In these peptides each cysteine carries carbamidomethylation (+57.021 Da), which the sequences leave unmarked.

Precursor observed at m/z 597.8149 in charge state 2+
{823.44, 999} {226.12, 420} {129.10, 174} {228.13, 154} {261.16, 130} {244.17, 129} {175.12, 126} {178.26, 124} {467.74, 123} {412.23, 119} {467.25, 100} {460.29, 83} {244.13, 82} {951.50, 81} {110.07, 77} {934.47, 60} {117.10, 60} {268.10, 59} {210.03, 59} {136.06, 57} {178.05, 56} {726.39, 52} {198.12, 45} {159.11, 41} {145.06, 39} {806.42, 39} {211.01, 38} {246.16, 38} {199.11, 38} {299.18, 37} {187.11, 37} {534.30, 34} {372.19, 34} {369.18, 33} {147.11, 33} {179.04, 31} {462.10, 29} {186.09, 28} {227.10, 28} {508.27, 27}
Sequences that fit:
* GSVQPEHTLAR 0.99
Elemental formula: C50H83N17O17 | Monoisotopic mass: 1193.6153 Da | Intensity explained: 71% | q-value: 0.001 | Order taken from the database: G1-S2, T8-L9
Peak annotations: y1+ (175.12); y2+ (246.16); y4+ (460.29); y5++ (299.18); y6+ (726.39); y7+ (823.44); y7++ (412.23); y8+ (951.50); b2+ (145.06); b3+ (244.13); b4+ (372.19); y7-NH3+ (806.42); y8-NH3+ (934.47); y8-H2O++ (467.25); y8-NH3++ (467.74); b3-H2O+ (226.12); internal SV-CO (159.11); internal SV (187.11); internal PE-CO (199.11); internal PE (227.10); internal VQ (228.13); immonium H (110.07)

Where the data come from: Cleavage enzyme: trypsin. Spectra were acquired by HCD fragmentation; the instrument was Orbitrap Fusion Lumos.